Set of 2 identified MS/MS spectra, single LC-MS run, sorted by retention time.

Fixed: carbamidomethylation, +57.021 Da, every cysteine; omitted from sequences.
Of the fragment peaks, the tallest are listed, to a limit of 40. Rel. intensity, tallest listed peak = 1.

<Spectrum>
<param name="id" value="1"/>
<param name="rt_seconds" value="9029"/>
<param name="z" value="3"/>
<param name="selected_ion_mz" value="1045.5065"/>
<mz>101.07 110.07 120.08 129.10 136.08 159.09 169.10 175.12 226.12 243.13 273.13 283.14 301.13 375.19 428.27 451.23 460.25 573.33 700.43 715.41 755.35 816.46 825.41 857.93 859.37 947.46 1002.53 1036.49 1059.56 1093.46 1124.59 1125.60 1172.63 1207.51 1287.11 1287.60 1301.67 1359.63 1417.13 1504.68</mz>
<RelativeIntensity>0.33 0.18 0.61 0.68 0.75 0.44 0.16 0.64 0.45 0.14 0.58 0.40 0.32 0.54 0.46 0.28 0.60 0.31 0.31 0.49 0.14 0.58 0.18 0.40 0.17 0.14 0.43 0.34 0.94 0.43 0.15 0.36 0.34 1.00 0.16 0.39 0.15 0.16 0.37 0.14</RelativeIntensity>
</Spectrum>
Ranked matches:
  REGDVAACYANPSLAQEELGWTAALGLDR isolated at M+1: 90%
Interpreted peaks:
101.07,imm. Q
136.08,imm. Y
159.09,imm. W
175.12,y1
243.13,internal EL
283.14,internal ANP
460.25,y4
573.33,y5
715.41,y7
816.46,y8
859.37,b8
1002.53,y9
1059.56,y10
1093.46,b10
1172.63,y11
1207.51,b11
1301.67,y12
1504.68,b14

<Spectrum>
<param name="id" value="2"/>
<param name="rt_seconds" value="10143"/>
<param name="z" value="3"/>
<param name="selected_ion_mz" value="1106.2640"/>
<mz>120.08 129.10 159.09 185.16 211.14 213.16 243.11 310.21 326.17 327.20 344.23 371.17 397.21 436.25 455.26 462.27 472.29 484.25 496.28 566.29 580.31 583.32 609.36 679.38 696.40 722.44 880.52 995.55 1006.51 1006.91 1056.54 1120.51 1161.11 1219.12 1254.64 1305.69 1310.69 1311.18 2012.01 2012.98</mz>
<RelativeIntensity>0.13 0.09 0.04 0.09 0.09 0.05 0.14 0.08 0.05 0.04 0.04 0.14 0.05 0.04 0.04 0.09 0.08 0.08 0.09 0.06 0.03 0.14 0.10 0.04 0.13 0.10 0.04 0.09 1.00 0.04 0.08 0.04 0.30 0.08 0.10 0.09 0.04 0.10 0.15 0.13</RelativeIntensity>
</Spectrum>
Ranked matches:
  LVNQQLLADPLVPPQLTIKDFYMTDSISR isolated at M+1: 90%
Interpreted peaks:
120.08,imm. F
185.16,a2
211.14,internal PL
213.16,b2
243.11,internal NQ
310.21,internal PLV
326.17,internal DPL
327.20,b3
371.17,internal NQQ
397.21,internal LADP
436.25,internal PPQL
455.26,b4
462.27,y4
484.25,internal NQQL
566.29,b5-NH3
583.32,b5
679.38,b6-NH3
696.40,b6
880.52,b8
995.55,b9
1006.51,y17²⁺
1161.11,y20²⁺
1310.69,y23²⁺
1311.18,y23²⁺ iso1
2012.01,y17

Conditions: Derived from Homo sapiens. Digestion enzyme: trypsin. Peptides were fragmented with HCD.